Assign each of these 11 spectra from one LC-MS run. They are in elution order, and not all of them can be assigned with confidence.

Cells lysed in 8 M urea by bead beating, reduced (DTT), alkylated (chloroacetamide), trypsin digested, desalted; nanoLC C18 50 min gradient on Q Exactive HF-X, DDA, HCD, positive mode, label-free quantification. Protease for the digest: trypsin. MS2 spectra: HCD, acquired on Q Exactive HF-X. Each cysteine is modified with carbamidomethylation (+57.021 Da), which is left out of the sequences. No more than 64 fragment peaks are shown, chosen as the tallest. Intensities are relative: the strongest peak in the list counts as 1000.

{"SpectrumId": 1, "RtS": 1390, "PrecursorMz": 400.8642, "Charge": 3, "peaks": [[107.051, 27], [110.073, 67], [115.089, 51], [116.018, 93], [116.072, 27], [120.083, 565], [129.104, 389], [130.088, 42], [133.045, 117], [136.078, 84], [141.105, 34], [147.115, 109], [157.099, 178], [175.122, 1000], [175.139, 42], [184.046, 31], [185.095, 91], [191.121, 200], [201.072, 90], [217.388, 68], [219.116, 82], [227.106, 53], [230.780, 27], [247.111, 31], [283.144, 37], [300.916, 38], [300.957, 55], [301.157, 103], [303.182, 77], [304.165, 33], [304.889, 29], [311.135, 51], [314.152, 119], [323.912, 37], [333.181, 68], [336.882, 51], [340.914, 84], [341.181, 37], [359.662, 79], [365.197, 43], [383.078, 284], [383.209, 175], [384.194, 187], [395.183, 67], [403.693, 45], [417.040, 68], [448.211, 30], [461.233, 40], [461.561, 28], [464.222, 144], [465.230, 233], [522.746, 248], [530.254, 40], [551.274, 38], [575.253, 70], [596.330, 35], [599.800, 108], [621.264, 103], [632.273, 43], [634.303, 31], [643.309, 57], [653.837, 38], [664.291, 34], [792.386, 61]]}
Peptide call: none found

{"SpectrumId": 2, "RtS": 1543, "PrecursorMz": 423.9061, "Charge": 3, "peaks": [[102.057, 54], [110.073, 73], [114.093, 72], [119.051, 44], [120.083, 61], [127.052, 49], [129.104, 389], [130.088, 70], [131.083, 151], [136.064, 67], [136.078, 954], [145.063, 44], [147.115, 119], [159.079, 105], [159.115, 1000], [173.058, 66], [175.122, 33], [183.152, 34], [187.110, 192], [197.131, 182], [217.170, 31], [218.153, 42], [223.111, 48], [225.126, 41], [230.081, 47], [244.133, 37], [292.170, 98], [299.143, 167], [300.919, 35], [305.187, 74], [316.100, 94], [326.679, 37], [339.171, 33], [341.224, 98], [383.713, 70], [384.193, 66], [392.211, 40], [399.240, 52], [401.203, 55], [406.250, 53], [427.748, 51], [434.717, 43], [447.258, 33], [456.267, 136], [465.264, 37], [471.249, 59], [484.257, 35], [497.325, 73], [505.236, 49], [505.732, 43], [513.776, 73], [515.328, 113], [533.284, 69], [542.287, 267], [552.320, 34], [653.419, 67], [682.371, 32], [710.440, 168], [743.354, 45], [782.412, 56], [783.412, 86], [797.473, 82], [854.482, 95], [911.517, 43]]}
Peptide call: not identified

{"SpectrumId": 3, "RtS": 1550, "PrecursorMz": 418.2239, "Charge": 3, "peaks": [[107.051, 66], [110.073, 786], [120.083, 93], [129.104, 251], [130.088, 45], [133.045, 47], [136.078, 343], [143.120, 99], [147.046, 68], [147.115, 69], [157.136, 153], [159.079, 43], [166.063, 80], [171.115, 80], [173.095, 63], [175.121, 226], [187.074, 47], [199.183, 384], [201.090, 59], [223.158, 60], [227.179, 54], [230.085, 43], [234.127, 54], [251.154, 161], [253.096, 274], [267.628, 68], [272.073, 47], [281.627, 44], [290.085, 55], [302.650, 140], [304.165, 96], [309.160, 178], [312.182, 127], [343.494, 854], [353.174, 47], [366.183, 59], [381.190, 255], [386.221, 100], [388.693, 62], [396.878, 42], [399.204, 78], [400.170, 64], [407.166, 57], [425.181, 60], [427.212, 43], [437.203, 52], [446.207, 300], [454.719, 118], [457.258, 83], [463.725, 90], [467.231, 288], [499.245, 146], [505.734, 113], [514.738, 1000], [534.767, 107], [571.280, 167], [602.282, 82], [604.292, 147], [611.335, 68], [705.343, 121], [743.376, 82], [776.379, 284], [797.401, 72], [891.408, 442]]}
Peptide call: unidentified

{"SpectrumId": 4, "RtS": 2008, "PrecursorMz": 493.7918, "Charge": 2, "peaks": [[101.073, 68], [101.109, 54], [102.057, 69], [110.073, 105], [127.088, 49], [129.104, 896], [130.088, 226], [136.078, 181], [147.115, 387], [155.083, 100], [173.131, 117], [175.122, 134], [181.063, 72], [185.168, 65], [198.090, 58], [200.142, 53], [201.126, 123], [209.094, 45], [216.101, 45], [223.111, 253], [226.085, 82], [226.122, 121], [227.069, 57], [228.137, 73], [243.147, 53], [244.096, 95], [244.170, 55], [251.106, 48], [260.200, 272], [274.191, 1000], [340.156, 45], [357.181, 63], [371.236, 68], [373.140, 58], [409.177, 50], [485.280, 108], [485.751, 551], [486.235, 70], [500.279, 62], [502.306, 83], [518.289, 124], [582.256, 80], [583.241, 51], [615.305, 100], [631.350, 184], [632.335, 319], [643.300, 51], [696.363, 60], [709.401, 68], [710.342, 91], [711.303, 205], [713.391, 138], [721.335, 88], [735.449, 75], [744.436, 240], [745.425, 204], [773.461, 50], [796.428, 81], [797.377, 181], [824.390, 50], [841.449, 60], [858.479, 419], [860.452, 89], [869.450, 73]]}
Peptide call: NKNQELLK, probability 0.45 / NKIEQVQK, probability 0.15
The evidence is split between these peptides.
Assigned peaks for the leading candidate: 147.115 (y1), 260.200 (y2), 744.436 (y6), 243.147 (b2), 129.104 (y1-H2O), 130.088 (y1-NH3), 226.122 (b2-NH3), 485.280 (p-NH3++), 101.073 (Q immonium), 101.109 (K immonium), 102.057 (E immonium)

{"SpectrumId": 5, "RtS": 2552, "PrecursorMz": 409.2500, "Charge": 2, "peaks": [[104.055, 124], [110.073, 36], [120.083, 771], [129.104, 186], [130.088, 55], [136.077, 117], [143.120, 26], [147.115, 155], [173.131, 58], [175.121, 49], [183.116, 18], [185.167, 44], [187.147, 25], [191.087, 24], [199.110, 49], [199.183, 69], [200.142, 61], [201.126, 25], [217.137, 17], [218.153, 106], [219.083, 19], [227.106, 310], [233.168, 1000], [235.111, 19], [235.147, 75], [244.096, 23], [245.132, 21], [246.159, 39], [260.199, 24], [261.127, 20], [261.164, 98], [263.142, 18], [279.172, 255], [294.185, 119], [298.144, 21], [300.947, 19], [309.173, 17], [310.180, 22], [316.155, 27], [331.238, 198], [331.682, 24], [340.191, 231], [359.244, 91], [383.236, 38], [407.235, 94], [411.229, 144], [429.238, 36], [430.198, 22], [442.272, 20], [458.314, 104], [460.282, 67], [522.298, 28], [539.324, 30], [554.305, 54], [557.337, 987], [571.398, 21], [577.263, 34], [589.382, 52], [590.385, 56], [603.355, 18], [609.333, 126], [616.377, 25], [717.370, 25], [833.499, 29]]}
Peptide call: FIPEIAK, probability 0.90
Assigned peaks: 147.115 (y1), 218.153 (y2), 331.238 (y3), 460.282 (y4), 557.337 (y5), 279.172 (y5++), 261.164 (b2), 129.104 (y1-H2O), 130.088 (y1-NH3), 200.142 (y2-H2O), 201.126 (y2-NH3), 442.272 (y4-H2O), 539.324 (y5-H2O), 233.168 (a2), 199.110 (internal-PE-CO), 227.106 (internal-PE), 340.191 (internal-IPE), 411.229 (internal-PEIA), 120.083 (F immonium)

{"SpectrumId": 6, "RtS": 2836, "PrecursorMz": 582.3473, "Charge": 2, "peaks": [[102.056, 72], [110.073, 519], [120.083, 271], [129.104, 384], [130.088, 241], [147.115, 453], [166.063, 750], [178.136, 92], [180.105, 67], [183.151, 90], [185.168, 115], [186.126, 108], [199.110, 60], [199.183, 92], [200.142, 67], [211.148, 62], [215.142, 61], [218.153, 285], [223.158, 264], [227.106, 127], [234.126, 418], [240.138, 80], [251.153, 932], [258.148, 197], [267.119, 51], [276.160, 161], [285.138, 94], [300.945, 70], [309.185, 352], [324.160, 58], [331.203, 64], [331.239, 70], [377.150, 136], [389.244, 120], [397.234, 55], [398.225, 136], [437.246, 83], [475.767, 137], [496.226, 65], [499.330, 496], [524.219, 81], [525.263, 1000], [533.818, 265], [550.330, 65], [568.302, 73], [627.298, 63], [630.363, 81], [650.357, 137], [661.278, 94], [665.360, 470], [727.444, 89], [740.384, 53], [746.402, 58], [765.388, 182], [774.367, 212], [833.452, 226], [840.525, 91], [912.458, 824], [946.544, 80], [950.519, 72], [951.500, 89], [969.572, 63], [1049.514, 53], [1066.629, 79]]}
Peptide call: unassigned

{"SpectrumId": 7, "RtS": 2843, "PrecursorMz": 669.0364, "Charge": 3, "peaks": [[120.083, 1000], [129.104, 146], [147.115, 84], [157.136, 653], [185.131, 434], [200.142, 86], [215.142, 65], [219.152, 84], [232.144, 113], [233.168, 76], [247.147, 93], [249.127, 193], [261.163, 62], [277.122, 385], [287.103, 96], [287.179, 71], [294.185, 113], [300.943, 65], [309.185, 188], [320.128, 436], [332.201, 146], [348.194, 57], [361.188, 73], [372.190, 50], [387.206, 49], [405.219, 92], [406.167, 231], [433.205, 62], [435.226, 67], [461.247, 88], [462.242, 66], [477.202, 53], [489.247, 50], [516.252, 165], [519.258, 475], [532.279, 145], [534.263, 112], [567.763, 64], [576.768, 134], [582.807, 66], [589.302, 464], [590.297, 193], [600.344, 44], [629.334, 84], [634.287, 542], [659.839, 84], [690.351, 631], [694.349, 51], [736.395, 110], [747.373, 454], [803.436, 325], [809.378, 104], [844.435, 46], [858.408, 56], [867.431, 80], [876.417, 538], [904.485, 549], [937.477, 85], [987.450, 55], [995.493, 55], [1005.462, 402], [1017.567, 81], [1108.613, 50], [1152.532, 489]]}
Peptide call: LKADATPLSIQMSTISNSK, probability 0.75
Assigned peaks: 147.115 (y1), 348.194 (y3), 435.226 (y4), 736.395 (y7), 867.431 (y8), 995.493 (y9), 600.344 (b6), 129.104 (y1-H2O), 489.247 (y9-H2O++), 589.302 (y11-H2O++)
Probable second peptide in the scan: GDFLTITGPSGSGK (2+, m/z 668.85): 320.128 (b3), 532.279 (y6), 534.263 (b5), 690.351 (y8), 803.436 (y9), 904.485 (y10), 1017.567 (y11)

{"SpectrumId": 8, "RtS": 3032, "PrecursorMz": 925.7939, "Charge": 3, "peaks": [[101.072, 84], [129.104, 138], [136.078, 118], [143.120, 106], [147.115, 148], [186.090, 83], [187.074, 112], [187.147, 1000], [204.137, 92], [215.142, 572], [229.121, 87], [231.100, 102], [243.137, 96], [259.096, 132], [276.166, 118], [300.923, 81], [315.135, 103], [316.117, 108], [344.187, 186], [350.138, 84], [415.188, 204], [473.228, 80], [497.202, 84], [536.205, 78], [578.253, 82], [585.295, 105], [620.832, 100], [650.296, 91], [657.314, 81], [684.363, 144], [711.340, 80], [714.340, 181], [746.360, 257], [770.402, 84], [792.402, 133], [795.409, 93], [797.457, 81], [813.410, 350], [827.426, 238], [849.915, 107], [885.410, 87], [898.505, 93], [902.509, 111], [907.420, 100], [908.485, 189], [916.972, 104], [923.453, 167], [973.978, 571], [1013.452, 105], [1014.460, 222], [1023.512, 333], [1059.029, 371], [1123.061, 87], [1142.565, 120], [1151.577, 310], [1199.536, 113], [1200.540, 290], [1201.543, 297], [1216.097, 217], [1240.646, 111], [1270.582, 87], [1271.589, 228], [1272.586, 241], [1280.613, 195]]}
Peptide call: none found

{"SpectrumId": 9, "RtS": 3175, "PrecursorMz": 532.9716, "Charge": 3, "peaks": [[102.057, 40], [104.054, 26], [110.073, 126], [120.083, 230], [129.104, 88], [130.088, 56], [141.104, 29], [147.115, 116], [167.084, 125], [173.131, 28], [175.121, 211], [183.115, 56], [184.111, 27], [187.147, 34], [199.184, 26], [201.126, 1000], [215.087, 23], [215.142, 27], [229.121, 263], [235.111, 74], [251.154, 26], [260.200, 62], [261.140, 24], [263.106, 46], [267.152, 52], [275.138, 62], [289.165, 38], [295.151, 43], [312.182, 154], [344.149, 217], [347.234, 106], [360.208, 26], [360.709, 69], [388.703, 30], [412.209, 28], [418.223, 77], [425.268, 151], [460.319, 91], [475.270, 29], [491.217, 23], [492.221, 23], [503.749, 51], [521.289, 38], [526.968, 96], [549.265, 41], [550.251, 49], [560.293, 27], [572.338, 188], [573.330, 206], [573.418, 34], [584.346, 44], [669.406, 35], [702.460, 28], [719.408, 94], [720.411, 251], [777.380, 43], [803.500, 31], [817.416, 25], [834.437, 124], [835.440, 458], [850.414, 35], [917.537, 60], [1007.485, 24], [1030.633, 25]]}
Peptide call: QMGIHLNTEIISLK, probability 0.99
Assigned peaks: 147.115 (y1), 260.200 (y2), 347.234 (y3), 460.319 (y4), 803.500 (y7), 917.537 (y8), 1030.633 (y9), 584.346 (y10++), 669.406 (y12++), 129.104 (y1-H2O), 130.088 (y1-NH3), 412.209 (b4-H2O), 549.265 (b5-H2O), 550.251 (b5-NH3), 275.138 (b5-H2O++), 777.380 (b7-NH3), 388.703 (b7-H2O++), 1007.485 (b9-NH3), 503.749 (b9-H2O++), 560.293 (b10-H2O++), 526.968 (p-H2O+++), 102.057 (E immonium), 104.054 (M immonium), 110.073 (H immonium)
Probable second peptide in the scan: DLDFFIHR (2+, m/z 531.78): 175.121 (y1), 229.121 (b2), 312.182 (y2), 344.149 (b3), 425.268 (y3), 491.217 (b4), 572.338 (y4), 719.408 (y5), 834.437 (y6)

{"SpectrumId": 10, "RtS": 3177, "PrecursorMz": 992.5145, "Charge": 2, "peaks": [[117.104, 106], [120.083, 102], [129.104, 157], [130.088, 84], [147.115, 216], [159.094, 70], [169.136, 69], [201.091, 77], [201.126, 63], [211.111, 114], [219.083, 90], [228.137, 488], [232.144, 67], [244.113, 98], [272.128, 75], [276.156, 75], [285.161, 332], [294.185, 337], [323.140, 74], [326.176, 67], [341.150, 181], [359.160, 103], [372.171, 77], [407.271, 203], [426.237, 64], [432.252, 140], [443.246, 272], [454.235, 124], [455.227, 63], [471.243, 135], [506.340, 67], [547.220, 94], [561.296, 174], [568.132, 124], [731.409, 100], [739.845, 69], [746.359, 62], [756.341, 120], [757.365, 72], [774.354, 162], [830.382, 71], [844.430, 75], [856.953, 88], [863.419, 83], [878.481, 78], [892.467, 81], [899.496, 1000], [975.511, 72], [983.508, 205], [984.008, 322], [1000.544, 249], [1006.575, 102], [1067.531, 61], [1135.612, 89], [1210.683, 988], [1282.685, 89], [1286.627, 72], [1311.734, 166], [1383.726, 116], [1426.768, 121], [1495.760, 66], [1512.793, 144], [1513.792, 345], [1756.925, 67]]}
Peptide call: VQGWSDTPLTPAGIEGVEK, probability 0.99
Assigned peaks: 147.115 (y1), 276.156 (y2), 432.252 (y4), 561.296 (y5), 731.409 (y7), 899.496 (y9), 1000.544 (y10), 1210.683 (y12), 1311.734 (y13), 1426.768 (y14), 1513.792 (y15), 228.137 (b2), 285.161 (b3), 471.243 (b4), 774.354 (b7), 129.104 (y1-H2O), 130.088 (y1-NH3), 211.111 (b2-NH3), 756.341 (b7-H2O), 1067.531 (b10-H2O), 443.246 (a4), 746.359 (a7), 983.508 (p-H2O++), 984.008 (p-NH3++), 244.113 (internal-GW), 372.171 (internal-QGW), 159.094 (W immonium)

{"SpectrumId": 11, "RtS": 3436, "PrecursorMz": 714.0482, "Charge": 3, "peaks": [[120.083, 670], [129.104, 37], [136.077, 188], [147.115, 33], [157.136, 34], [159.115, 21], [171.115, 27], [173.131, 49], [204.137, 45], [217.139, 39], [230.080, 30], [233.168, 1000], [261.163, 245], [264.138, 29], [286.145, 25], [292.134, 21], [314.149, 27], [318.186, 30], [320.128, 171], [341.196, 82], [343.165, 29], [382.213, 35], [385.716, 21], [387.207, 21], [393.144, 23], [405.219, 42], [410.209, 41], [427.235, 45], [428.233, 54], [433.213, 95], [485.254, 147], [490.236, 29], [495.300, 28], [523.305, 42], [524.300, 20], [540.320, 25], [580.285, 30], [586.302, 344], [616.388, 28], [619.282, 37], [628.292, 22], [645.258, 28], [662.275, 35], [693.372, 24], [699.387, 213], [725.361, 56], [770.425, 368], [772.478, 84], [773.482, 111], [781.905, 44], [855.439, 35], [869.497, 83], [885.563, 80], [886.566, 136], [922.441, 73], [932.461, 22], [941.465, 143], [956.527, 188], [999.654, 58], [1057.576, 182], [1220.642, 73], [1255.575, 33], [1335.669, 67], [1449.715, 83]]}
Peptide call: no peptide assigned